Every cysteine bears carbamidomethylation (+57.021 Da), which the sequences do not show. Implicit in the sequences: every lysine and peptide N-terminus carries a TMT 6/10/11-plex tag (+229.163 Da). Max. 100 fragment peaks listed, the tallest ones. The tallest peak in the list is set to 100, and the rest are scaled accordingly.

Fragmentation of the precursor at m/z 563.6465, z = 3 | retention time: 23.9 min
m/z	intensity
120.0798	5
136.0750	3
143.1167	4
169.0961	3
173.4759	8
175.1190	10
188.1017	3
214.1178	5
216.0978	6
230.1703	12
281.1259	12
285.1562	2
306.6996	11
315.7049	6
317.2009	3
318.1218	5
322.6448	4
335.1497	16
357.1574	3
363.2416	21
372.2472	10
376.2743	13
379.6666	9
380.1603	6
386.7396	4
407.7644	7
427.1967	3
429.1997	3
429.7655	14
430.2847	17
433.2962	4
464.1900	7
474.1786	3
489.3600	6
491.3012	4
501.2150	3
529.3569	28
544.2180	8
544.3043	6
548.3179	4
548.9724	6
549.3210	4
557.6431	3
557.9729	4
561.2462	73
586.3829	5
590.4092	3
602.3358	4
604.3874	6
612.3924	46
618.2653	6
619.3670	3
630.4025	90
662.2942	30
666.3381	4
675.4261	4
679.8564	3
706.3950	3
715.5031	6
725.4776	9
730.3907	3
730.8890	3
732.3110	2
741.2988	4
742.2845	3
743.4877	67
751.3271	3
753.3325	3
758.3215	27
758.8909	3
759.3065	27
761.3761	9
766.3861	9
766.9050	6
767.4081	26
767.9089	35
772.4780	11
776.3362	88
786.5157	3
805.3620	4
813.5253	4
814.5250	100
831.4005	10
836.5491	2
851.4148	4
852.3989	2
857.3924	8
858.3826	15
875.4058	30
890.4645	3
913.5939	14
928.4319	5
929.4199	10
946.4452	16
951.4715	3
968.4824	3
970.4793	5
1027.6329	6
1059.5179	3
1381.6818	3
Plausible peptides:
1) SIVTLAVNTPECR	secure
Elemental formula: C69[13C]4H126N19[15N]O23S
Calculated monoisotopic mass: 1687.9130 Da
Precursor mass error: +2.8 ppm
Explained intensity: 69%
Cleavages seen: 12 of 12
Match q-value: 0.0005
Protein's organism: Chlamydomonas reinhardtii
Neutral mass: 1687.918 Da
Residues whose order the peaks leave open: none
Fragment ions:
175.1190,y1 +R
335.1497,y2 +C
464.1900,y3 +E
561.2462,y4 +P
281.1259,y4^2+
662.2942,y5 +T
776.3362,y6 +N
875.4058,y7 +V
946.4452,y8 +A
1059.5179,y9 +L
317.2009,b1 +S
430.2847,b2 +I
529.3569,b3 +V
630.4025,b4 +T
743.4877,b5 +L
814.5250,b6 +A
913.5939,b7 +V
1027.6329,b8 +N
318.1218,y2-17
544.2180,y4-17
322.6448,y5-18^2+
758.3215,y6-18
759.3065,y6-17
379.6666,y6-18^2+
380.1603,y6-17^2+
857.3924,y7-18
858.3826,y7-17
429.1997,y7-18^2+
928.4319,y8-18
929.4199,y8-17
612.3924,b4-18
725.4776,b5-18
557.6431,prec-18^3+
557.9729,prec-17^3+
188.1017,internal-NT-28
214.1178,internal-VN
216.0978,internal-NT
285.1562,internal-AVN
230.1703,intact tag

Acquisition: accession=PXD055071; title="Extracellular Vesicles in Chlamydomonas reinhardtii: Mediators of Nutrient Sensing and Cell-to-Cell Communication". Species: Chlamydomonas reinhardtii. Peptides were produced with trypsin as the protease. Data were collected with HCD fragmentation on Orbitrap Fusion.